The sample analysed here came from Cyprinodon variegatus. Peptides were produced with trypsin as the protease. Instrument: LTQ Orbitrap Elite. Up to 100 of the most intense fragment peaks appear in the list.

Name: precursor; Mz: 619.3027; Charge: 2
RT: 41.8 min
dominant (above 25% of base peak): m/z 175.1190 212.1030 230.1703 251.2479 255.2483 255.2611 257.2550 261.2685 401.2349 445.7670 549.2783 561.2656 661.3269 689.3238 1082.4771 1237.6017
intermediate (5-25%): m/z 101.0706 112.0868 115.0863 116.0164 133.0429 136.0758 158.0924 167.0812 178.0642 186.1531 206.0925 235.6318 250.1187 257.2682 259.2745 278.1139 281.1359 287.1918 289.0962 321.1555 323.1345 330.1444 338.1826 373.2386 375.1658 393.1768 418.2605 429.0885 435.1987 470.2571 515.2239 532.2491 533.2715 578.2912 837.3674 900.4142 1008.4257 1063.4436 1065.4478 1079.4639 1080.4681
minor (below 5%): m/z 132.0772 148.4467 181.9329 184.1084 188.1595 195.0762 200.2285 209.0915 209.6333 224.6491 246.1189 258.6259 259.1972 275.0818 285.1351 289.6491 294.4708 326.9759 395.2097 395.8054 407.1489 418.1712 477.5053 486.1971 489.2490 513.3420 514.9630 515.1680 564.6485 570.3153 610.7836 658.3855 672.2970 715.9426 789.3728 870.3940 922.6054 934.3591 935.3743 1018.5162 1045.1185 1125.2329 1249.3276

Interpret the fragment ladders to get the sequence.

The precursor appears at m/z 619.3027 with charge 2+; its neutral mass is 1236.591 Da.

y ladder (C-terminus first), start = water + proton (19.018):
y1 175.1190: +156.1012 = R
y2 338.1826: +163.0636 = Y
y4 549.2783: +211.0957 = a gap (could be N + P, in either order)
y6 837.3674: +288.0891 = a gap (could be C(+57.02) + Q, in either order)
Last y ion to whole peptide (MH+): 400.23 = a gap (could be G + N, after taking off the terminal +229.16, in either order)

Series: b; read from: N-terminus; start: a proton (1.007):
b1 287.1918: +286.1845 = G with the terminal +229.16
b2 401.2349: +114.0431 = N
b3 561.2656: +160.0307 = C(+57.02)
b4 689.3238: +128.0582 = Q
b6 900.4142: +211.0904 = a gap (could be N + P, in either order)
Last b -> MH+ - H2O (whole peptide): 319.17 = a gap (could be R + Y, in either order)

These steps get as far as (tmt)-GNC(cam)Q[gap 211.0904]YR, leaving the gaps open.

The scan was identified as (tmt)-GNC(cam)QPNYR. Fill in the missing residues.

211.0904 Da is PN, whose residues add up to 211.096.
Its calculated mass is 1236.587 Da, and the precursor gives 1236.591.

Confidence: 99%
Interpreted peaks: 689.3238: b4; 175.1190: y1; 661.3269: a4; 561.2656: b3; 1237.6017: prec; 549.2783: y4; 401.2349: b2; 230.1703: whole tag; 533.2715: a3; 136.0758: immonium Y; 532.2491: y4-NH3; 321.1555: y2-NH3; 158.0924: y1-NH3; 133.0429: immonium C(cam); 435.1987: y3-NH3; 338.1826: y2; 375.1658: int. PNY; 112.0868: immonium R-NH3; 373.2386: a2; 900.4142: b6; 837.3674: y6; 287.1918: b1; 101.0706: immonium Q; 672.2970: b4-NH3; 259.1972: a1; 610.7836: prec-NH3++